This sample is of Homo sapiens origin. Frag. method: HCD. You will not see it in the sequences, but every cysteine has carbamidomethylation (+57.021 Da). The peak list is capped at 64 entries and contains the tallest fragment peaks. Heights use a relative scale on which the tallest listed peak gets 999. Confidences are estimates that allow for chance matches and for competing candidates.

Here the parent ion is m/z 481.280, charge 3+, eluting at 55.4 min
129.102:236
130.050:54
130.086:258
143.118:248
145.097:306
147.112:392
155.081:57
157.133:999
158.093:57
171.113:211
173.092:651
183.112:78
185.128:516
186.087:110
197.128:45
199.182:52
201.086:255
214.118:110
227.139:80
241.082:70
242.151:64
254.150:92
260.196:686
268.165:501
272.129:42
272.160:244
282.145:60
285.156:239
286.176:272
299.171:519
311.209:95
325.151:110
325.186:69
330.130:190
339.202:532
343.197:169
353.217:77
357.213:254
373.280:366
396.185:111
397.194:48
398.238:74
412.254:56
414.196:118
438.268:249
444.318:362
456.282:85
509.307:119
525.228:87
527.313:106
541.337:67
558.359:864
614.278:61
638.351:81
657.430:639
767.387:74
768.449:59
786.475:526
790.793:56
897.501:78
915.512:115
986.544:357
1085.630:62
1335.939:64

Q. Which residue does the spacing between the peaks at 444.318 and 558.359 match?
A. The observed gap, 114.041, agrees with the residue mass of asparagine (N), 114.043.

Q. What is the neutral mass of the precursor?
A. The calculation (m/z − 1.00728) × 3 returns 1440.818 Da.

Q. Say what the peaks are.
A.
  147.112 y1
  260.196 y2
  373.280 y3
  444.318 y4
  558.359 y5
  657.430 y6
  786.475 y7
  915.512 y8
  986.544 y9
  1085.630 y10
  185.128 b2
  286.176 b3
  357.213 b4
  456.282 b5
  527.313 b6
  129.102 y1-H2O
  130.086 y1-NH3
  541.337 y5-NH3
  897.501 y8-H2O
  268.165 b3-H2O
  339.202 b4-H2O
  438.268 b5-H2O
  509.307 b6-H2O
  638.351 b7-H2O
  767.387 b8-H2O
  157.133 a2
  143.118 int(AV-CO)
  145.097 int(TA-CO)
  155.081 int(TA-H2O)
  158.093 int(NA-CO)
  171.113 int(AV)
  173.092 int(TA)
  186.087 int(NA)
  201.086 int(AE)
  214.118 int(VN)
  242.151 int(AVA)
  254.150 int(TAV-H2O)
  272.160 int(TAV)
  285.156 int(VNA)
  299.171 int(NAI)
  330.130 int(AEE)
  343.197 int(TAVA)
  398.238 int(VNAI)
  412.254 int(NAIL)
  414.196 int(EVNA)

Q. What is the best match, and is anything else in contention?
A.
* ALTAVAEEVNAILK - 99%